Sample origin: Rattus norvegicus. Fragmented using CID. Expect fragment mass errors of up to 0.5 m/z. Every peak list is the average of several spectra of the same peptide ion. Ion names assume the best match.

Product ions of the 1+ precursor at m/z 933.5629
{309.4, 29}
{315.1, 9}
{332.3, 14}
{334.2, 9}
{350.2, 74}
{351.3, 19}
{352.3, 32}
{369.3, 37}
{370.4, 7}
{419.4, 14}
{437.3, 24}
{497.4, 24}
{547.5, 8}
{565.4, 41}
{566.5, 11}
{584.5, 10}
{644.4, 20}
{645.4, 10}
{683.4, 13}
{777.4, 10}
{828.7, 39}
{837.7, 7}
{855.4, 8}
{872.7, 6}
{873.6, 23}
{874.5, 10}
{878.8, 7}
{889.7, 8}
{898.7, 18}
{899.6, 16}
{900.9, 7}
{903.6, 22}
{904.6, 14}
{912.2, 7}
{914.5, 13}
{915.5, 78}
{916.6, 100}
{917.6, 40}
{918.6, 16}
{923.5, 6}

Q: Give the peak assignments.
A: 369.3 y3 +PPR, 497.4 y4 +K, 683.4 y6 +VS, 350.2 b3 +LHV, 437.3 b4 +S, 565.4 b5 +K, 352.3 y3-NH3, 644.4 b6-H2O, 915.5 precursor-H2O, 916.6 precursor-NH3, 370.4 y3 iso1, 566.5 b5 iso1, 645.4 b6-H2O iso1

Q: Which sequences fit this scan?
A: LHVSKPPR (prob. 99%)

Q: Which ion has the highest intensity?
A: Peak m/z 916.6 -> precursor-NH3: the whole peptide after loss of ammonia.

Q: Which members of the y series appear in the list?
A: y3, y4 and y6.

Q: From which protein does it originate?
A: BOS complex subunit NCLN (Ncln, Q5XIA1), residues 322 to 329.

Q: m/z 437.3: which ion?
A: mz=437.3; ion=b4; description=the first 4 residues (LHVS), charge 1+